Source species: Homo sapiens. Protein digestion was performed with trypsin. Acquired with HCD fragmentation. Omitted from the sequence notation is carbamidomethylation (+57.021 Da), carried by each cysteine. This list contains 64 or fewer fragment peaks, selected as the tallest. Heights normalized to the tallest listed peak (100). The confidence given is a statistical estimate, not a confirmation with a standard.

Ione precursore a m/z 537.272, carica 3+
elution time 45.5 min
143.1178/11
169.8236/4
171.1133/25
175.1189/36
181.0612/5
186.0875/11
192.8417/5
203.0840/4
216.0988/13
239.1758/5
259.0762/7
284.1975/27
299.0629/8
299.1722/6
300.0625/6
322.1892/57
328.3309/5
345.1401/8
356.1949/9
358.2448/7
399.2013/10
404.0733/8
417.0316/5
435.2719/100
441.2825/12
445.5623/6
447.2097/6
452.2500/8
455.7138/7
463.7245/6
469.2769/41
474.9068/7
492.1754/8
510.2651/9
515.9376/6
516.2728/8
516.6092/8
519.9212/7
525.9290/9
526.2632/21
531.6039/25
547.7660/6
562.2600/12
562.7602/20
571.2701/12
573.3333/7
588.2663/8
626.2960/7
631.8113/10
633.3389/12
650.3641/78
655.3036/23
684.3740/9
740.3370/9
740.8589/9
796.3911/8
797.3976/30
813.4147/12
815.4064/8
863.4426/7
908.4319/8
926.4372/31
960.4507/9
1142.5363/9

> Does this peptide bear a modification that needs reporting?
Reportable modification: yes; oxidation on M9.

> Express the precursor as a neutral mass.
Take the m/z, subtract 1.00728, multiply what remains by 3, and you get 1608.794 Da.

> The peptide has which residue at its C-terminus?
Residue: arginine (R).

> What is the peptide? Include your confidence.
LGIGQSQEM[Oxidation]NTLFR
Confidence: high

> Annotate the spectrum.
y3 = 435.2719, y5 = 650.3641, y2 = 322.1892, b5 = 469.2769, y1 = 175.1189, y7 = 926.4372, y6 = 797.3976, b3 = 284.1975, b2 = 171.1133, parent-NH3³⁺ = 531.6039, y11-NH3²⁺ = 655.3036, y9-NH3²⁺ = 562.7602, int. QS = 216.0988, y5-NH3 = 633.3389, b8 = 813.4147, y9²⁺ = 571.2701, a5 = 441.2825, y9-H2O²⁺ = 562.2600, a2 = 143.1178, int. GQ = 186.0875, y6²⁺ = 399.2013, b7 = 684.3740, int. GIGQ = 356.1949, b9 = 960.4507, b8-NH3 = 796.3911, parent-CH4SO³⁺ 13C2 = 516.6092, int. SQE = 345.1401, b5-NH3 = 452.2500, y7-H2O = 908.4319, int. SQEM[Oxidation] = 492.1754, parent-CH4SO³⁺ 13C = 516.2728, y10-H2O²⁺ = 626.2960, parent-CH4SO³⁺ = 515.9376, y7²⁺ = 463.7245, int. IGQ = 299.1722

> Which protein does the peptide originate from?
La-related protein 1B (LARP1B, Q659C4), residues 726 to 739 (not unique: other genes encoding it, 1).

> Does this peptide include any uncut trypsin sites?
It has none.

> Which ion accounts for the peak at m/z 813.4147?
The signal at m/z 813.4147 is annotated b8: the first 8 residues (LGIGQSQE), charge 1+.